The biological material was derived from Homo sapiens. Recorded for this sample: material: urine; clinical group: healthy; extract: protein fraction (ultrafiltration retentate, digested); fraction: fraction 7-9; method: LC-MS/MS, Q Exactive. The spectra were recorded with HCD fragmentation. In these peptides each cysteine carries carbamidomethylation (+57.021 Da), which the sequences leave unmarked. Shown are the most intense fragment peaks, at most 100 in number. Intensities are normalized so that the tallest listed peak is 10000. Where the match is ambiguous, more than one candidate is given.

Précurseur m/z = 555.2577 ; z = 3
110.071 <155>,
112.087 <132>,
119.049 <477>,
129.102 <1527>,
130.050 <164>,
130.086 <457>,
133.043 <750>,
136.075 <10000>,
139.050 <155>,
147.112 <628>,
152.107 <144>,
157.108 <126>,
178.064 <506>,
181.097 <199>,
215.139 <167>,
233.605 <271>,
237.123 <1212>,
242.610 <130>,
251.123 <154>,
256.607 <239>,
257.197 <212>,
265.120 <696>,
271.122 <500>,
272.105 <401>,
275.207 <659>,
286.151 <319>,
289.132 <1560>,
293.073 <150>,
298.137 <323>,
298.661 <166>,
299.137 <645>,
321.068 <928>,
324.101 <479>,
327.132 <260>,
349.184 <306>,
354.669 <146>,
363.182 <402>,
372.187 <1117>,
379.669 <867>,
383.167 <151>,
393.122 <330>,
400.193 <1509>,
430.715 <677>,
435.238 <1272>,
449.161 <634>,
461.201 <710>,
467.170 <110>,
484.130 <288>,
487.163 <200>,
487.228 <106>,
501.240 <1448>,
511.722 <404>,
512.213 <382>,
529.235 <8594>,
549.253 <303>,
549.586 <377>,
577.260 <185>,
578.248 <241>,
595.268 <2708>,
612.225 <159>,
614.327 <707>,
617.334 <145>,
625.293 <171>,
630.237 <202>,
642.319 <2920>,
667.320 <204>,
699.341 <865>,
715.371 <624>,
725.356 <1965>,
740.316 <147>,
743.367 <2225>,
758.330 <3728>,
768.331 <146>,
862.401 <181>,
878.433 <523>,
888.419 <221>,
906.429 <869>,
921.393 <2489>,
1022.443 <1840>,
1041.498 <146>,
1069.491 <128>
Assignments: 112.087 -> immonium R-NH3 | 129.102 -> y1-H2O | 130.086 -> y1-NH3 | 133.043 -> immonium C(cam) | 136.075 -> immonium Y | 147.112 -> y1 | 215.139 -> internal-LT | 256.607 -> b4-NH3^2 | 257.197 -> y2-H2O | 265.120 -> b4^2 | 275.207 -> y2 | 286.151 -> b2 | 289.132 -> internal-CK | 293.073 -> internal-CC-CO | 298.137 -> y4^2 | 299.137 -> internal-YY-CO | 321.068 -> internal-CC | 324.101 -> internal-YC | 327.132 -> internal-YY | 363.182 -> b6-H2O^2 | 372.187 -> b6^2 | 379.669 -> y5^2 | 383.167 -> b3-NH3 | 400.193 -> b3 | 435.238 -> y3 | 449.161 -> internal-CCK | 461.201 -> y6^2 | 484.130 -> internal-YCC | 487.163 -> internal-YYC | 501.240 -> a4 | 511.722 -> y7^2 | 512.213 -> b4-NH3 | 529.235 -> b4 | 549.253 -> precursor-H2O^3 | 549.586 -> precursor-NH3^3 | 577.260 -> y4-H2O | 595.268 -> y4 | 612.225 -> internal-YCCK | 614.327 -> a5 | 625.293 -> b5-NH3 | 642.319 -> b5 | 715.371 -> a6 | 725.356 -> b6-H2O | 743.367 -> b6 | 758.330 -> y5 | 878.433 -> a7 | 888.419 -> b7-H2O | 906.429 -> b7 | 921.393 -> y6 | 1022.443 -> y7 | 1041.498 -> a8 | 1069.491 -> b8
Best hit: RENELTYYCCKK [almost certain, 99%]
Precursor error: +1.1 ppm
Matched intensity: 88%
Cleavages seen: 10 of 11